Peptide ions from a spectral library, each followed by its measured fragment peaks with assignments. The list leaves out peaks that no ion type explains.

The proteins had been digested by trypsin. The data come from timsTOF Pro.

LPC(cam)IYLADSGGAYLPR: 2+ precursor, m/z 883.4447
353.160 36 b3-H2O
371.170 100 b3
402.202 15 y8-NH3^2
484.254 32 b4
534.237 20 int PC(cam)IY
548.319 15 y4
647.315 39 b5
676.376 14 y6
733.394 100 y7
820.427 33 y8
826.895 26 y15^2
831.438 25 b7
935.444 33 y9
1006.489 80 y10
1119.563 61 y11
1282.619 15 y12
Estimated confidence: 99%

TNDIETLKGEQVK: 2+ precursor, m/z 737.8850
246.175 14 y2
331.119 26 b3
426.194 14 b4-H2O
444.202 16 b4
556.225 24 b5-NH3
560.300 100 y5
572.829 20 y10^2
573.240 23 b5
621.828 22 y11-NH3^2
630.334 15 y11^2
656.275 14 b6-H2O
674.291 15 b6
687.353 31 y12^2
688.381 76 y6
729.373 17 prec-NH3^2
729.878 25 prec-NH3^2 13C
787.376 18 b7
801.485 32 y7
902.542 31 y8
1031.567 55 y9
1101.537 18 b10
Estimated confidence: 99%

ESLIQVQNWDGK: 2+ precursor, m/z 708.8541
312.153 40 b3-H2O
319.159 26 y3
330.164 24 b3
342.175 11 int VQN
415.199 15 y7-NH3^2
425.236 28 b4-H2O
505.238 20 y4
544.274 11 y9^2
553.286 22 b5-H2O
571.312 11 b5
619.277 68 y5
652.362 15 b6-H2O
670.365 19 b6
730.310 33 y6-NH3
747.337 94 y6
846.402 100 y7
957.432 83 y8-NH3
974.457 97 y8
1087.548 33 y9
Estimated confidence: 99%